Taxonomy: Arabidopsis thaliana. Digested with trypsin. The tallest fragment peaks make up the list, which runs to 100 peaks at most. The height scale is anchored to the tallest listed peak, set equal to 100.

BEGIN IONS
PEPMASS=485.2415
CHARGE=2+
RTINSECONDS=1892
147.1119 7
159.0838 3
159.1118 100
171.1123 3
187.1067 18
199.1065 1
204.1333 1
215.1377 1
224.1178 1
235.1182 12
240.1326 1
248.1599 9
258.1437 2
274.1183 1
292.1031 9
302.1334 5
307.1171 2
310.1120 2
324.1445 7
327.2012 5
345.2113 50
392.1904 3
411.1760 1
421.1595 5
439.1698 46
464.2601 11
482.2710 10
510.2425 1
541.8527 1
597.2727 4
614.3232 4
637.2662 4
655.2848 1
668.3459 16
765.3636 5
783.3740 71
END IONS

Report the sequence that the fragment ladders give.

With m/z 485.2415 and charge 2+, the precursor has a neutral mass of 968.468 Da.

From the C-terminus, the y series, with water plus one proton (19.018) as its origin:
y1 147.1119: +128.0941 = K
y2 248.1599: +101.0480 = T
y3 345.2113: +97.0514 = P
y4 482.2710: +137.0597 = H
y5 668.3459: +186.0749 = W
y6 783.3740: +115.0281 = D
MH+ minus the last y ion: 186.10 = possibly S + V (order not shown)

In the b series, reading runs from the N-terminus and begins at a proton (1.007):
b2 187.1067: +186.0994 = possibly S + V (order not shown)
b3 302.1334: +115.0267 = D

From these steps alone: {186.0994}DWHPTK.

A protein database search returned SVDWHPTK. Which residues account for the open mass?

- SV: calculated 186.100, observed 186.0994
The whole peptide comes to 968.472 Da, against 968.468 measured.

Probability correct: 99%
Fragment matches:
147.11 → y1+
159.11 → a2+
171.11 → int PT-CO
187.11 → b2+
199.11 → int PT
235.12 → int HP
248.16 → y2+
302.13 → b3+
324.14 → int WH
327.20 → y3-H2O+
345.21 → y3+
392.19 → y6++
439.17 → int DWH
464.26 → y4-H2O+
482.27 → y4+
668.35 → y5+
765.36 → y6-H2O+
783.37 → y6+